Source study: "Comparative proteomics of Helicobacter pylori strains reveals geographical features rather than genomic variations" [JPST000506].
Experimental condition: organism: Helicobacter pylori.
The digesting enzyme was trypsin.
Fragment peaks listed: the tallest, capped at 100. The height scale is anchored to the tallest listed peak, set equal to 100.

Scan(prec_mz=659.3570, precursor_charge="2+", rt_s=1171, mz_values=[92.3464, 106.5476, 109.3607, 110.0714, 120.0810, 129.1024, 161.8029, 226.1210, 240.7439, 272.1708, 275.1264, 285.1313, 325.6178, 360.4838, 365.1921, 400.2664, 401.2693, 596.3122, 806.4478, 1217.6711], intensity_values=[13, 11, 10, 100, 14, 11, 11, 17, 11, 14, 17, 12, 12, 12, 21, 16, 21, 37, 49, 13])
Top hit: LNHFPLPHNTK, 90%
Modifications: none; Molecular formula: C61H92N18O15; Theoretical neutral mass: 1316.6990 Da; Matched intensity: 55%; Bond coverage: 3 of 10; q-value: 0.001
Fragment assignments: 110.0714 is imm H; 120.0810 is imm F; 129.1024 is y1-18; 365.1921 is b3; 596.3122 is y5; 806.4478 is y7